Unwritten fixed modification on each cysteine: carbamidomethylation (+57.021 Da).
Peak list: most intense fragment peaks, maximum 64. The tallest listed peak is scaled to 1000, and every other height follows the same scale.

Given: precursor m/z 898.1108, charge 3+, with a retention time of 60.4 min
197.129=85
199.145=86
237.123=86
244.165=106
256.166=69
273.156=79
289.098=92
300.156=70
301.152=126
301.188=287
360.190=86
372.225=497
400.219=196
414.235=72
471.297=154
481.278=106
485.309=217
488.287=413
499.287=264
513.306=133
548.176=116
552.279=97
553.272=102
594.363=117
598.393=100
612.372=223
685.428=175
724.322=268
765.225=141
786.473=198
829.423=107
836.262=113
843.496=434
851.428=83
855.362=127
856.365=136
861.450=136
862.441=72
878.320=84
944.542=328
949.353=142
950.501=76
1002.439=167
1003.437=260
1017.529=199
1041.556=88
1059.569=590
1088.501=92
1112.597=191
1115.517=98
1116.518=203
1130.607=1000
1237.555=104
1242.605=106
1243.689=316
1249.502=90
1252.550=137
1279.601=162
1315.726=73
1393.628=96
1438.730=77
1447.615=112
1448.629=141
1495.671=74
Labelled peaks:
861.450 y_9
1017.529 y_11 +GV
1130.607 y_12 +I
1112.597 y_12-H2O
Peptide: MTGGSSGGEGALLGSGGSVIGVGSDIGGSIR
Posterior probability: 60%

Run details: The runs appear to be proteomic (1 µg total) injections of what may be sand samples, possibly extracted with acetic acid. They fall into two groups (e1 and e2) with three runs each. Cleavage enzyme: trypsin. The technique used to fragment the peptides was HCD.